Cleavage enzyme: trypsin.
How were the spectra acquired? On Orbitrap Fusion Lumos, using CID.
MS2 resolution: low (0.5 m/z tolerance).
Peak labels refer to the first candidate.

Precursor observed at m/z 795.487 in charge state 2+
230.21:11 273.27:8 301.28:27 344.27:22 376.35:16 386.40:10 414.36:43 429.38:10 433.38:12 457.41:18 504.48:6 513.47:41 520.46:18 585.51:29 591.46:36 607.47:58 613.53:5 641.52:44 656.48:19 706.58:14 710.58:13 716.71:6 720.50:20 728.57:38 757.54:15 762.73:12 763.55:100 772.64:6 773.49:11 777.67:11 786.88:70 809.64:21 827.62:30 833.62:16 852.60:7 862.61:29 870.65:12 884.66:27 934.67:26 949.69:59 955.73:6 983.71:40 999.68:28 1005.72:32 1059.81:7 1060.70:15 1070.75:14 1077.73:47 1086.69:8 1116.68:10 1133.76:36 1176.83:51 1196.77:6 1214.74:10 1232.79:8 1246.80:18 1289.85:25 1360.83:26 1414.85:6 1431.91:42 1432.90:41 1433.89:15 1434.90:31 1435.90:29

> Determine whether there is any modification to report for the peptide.
Reportable modification: yes; a TMT 6/10/11-plex tag on the N-terminus and a TMT 6/10/11-plex tag on K12.

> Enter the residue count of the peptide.
A total of 12 residues.

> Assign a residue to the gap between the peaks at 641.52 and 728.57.
The spacing of 87.05 matches serine (S), whose residue mass is 87.03.

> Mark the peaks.
763.55 y6, 786.88 precursor-H2O++, 949.69 y8, 607.47 y4, 1176.83 y10, 1077.73 y9, 641.52 b4, 414.36 b2, 513.47 b3, 983.71 b8, 728.57 b5, 827.62 b6, 862.61 y7, 884.66 b7, 301.28 b1, 1289.85 y11, 809.64 b6-H2O, 520.46 y3, 376.35 y1, 1060.70 y9-NH3, 706.58 y5, 1070.75 b9, 710.58 b5-H2O, 433.38 y2, 386.40 a2, 1214.74 b11, 273.27 a1, 1059.81 y9-H2O, 955.73 a8, 1196.77 b11-H2O, 613.53 a4

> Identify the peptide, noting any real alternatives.
(+229.16)-AIVQSVGVSSGK(+229.16)
P(correct): 0.99

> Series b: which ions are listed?
b1, b2, b3, b4, b5, b6, b7, b8, b9 and b11.

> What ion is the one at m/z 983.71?
You are looking at b8 at m/z 983.71, which corresponds to the first 8 residues (AIVQSVGV), charge 1+.

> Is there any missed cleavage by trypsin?
Missed sites: 0.

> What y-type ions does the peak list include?
y1, y2, y3, y4, y5, y6, y7, y8, y9, y10 and y11.